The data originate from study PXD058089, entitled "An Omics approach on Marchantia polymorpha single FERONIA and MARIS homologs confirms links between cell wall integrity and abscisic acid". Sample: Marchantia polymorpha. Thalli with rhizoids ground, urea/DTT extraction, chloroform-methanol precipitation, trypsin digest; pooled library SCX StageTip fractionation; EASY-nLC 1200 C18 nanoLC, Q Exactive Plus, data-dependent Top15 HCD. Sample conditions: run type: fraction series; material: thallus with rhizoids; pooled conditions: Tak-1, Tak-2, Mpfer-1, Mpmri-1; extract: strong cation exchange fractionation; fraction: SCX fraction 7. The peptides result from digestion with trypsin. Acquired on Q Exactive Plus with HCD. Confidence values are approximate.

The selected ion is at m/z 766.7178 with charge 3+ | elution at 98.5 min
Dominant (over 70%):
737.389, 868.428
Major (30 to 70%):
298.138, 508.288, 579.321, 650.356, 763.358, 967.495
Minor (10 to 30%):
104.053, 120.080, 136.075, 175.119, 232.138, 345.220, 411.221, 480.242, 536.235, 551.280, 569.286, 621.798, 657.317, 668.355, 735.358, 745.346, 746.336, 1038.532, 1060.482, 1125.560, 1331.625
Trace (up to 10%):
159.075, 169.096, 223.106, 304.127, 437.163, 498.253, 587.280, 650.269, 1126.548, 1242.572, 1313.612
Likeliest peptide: YSADVNIPAELSAVMSAAYIGR
Estimated probability: 99%
Calculated monoisotopic mass: 2297.1362 Da
Precursor mass error: -2.0 ppm
Share of listed intensity explained: 88%
Bonds covered: 16 of 21
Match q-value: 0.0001
Precursor neutral mass: 2297.132 Da
Residues the ladder does not order: Y1-D4, P8-E10
Assigned peaks: 175.119 is y1, 232.138 is y2, 345.220 is y3, 508.288 is y4, 579.321 is y5, 650.356 is y6, 737.389 is y7, 868.428 is y8, 967.495 is y9, 1038.532 is y10, 1125.560 is y11, 437.163 is b4, 536.235 is b5, 650.269 is b6, 763.358 is b7, 1060.482 is b10, 1331.625 is b13, 304.127 is b3-H2O, 745.346 is b7-H2O, 746.336 is b7-NH3, 1242.572 is b12-H2O, 1313.612 is b13-H2O, 223.106 is a2, 735.358 is a7, 159.075 is internal SA, 169.096 is internal PA, 298.138 is internal PAE, 411.221 is internal IPAE, 498.253 is internal PAELS, 569.286 is internal PAELSA, 104.053 is imm. M, 136.075 is imm. Y